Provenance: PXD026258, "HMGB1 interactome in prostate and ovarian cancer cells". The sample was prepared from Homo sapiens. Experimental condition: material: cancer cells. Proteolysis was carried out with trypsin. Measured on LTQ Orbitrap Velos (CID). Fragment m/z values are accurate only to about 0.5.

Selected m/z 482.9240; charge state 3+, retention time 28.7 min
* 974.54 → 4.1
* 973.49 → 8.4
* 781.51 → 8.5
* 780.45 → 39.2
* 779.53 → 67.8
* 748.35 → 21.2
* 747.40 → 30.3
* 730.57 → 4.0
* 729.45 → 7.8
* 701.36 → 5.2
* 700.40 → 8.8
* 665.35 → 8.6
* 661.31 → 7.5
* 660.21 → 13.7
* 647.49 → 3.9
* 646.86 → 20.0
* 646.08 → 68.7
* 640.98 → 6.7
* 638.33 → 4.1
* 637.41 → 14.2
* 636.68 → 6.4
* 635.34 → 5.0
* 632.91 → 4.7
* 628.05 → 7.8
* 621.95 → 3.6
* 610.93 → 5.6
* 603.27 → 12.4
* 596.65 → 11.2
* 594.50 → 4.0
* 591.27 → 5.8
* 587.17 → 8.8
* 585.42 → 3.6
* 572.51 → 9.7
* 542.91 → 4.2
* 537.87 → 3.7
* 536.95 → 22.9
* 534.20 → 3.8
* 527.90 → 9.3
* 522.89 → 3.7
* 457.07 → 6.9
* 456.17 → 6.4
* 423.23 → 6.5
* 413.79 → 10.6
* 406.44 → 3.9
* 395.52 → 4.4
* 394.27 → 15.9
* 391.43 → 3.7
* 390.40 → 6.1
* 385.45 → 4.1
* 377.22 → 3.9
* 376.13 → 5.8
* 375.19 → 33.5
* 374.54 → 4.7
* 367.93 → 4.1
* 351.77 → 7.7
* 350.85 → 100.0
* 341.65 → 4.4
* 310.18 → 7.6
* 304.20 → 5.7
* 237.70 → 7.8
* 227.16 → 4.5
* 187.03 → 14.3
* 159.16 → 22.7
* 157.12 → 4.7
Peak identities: 304.20 (y2), 350.85 (y6²⁺), 375.19 (y3), 376.13 (y3 13C), 394.27 (y7²⁺), 413.79 (b8-H2O²⁺), 527.90 (b10-H2O²⁺), 536.95 (b10²⁺), 572.51 (b11²⁺), 596.65 (y10²⁺), 603.27 (y5), 646.08 (y11²⁺), 700.40 (y6), 701.36 (y6 13C), 747.40 (b7), 973.49 (b9), 974.54 (b9 13C)
Sequence: GVVKFESPEVAER
Reliability: 99%
Calculated mass: 1445.7514 Da | Precursor error: -0.9 ppm | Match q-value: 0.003 | Protein: Heterogeneous nuclear ribonucleoprotein M (HNRNPM, P52272) | Protein positions: 695-707 | Organism: Homo sapiens | Precursor neutral mass: 1445.750 Da | Peptide ends: one end was not made by the enzyme | Residues the ladder does not order: G1-V2, K4-E6, E12-R13